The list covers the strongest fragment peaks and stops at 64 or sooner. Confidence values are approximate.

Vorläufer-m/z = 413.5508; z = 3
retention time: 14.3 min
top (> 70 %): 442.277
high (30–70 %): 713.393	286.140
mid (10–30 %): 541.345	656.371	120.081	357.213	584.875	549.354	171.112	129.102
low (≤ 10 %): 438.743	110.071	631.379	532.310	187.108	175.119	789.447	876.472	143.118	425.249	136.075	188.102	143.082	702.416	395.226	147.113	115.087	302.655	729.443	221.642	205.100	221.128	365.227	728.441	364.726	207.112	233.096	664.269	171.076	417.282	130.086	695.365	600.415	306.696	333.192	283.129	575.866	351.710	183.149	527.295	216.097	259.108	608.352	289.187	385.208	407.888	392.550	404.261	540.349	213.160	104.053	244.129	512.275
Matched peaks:
120.081: imm F
129.102: y1-H2O
438.743: y9++
631.379: y6
532.310: y5
789.447: y8
876.472: y9
188.102: a2
702.416: y7
395.226: y8++
147.113: y1
417.282: y4
130.086: y1-NH3
351.710: y7++
216.097: b2
289.187: y3
512.275: y10++
Plausible peptides:
- NTFSSAVDKAAK (99%)
Mods: none; Precursor mass error: +0.2 ppm; From protein: Small ribosomal subunit protein bS20 (rpsT, B2UM23); Measured neutral mass: 1237.631 Da; Cleavage: one end was not made by the enzyme

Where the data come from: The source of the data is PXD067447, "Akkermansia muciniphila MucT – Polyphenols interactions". Taxonomy: Akkermansia muciniphila ATCC BAA-835. The sample: strain: MucT (ATCC BAA-835); material: cells; medium: basal medium; treatment: vehicle control; time: 21 h. For digestion, trypsin was used. Instrument: Orbitrap Exploris 480 (fragmentation by HCD).